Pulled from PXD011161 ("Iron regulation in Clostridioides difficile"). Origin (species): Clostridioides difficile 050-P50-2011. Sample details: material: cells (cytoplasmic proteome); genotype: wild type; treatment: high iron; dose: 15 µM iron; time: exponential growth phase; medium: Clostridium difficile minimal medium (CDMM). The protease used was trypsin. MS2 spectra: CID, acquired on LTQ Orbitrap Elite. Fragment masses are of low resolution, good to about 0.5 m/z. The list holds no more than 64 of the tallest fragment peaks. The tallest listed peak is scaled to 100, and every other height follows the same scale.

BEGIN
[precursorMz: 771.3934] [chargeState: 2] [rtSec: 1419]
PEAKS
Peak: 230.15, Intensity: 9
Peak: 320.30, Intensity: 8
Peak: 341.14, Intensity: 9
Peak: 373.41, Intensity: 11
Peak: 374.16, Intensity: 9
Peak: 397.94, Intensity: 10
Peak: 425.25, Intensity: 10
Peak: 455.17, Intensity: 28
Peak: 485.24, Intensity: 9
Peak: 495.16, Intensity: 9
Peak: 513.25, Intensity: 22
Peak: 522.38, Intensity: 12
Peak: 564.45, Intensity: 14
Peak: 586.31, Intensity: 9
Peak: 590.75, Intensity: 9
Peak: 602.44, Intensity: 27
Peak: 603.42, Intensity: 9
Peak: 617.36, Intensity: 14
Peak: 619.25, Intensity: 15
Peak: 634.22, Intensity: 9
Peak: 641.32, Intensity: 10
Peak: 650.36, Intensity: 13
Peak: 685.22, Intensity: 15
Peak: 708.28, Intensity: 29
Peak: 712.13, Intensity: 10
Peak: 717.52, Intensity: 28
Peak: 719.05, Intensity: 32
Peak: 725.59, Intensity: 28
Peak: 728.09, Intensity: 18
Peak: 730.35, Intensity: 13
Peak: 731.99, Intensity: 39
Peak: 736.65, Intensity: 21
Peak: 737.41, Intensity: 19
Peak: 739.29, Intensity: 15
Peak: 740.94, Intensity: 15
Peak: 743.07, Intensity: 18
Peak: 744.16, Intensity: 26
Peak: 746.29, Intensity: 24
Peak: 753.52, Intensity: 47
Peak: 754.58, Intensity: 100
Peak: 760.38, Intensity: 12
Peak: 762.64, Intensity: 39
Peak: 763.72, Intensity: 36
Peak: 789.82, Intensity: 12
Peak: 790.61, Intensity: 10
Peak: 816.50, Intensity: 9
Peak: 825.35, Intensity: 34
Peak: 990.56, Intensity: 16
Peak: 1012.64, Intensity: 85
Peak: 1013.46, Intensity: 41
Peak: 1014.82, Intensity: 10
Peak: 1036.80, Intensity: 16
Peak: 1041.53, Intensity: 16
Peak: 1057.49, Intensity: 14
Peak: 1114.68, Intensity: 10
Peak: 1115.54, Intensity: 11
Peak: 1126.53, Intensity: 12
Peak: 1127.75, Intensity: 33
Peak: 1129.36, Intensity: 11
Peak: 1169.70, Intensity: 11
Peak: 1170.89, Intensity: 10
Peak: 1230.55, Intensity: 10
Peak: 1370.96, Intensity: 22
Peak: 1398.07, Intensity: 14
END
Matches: {"ATNENPVVDTKPEK": "99%"}
Elemental formula: C65H108N18O25
Precursor error: -0.7 ppm
Matched intensity: 28%
Bonds covered: 7 of 13
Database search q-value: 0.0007
Neutral mass: 1540.772 Da
Residues the ladder does not order: A1-E4, P6-V7, P12-K14
Fragment annotation: y3 373.41 | b5-NH3 513.25 | y5 602.44 | y5 isotope 603.42 | y6 717.52 | p-H2O^2+ 762.64 | y7 816.50 | b8 825.35 | y9 1012.64 | y9 isotope 1013.46 | b10 1041.53 | y10 1126.53 | b11 1169.70 | b11 isotope 1170.89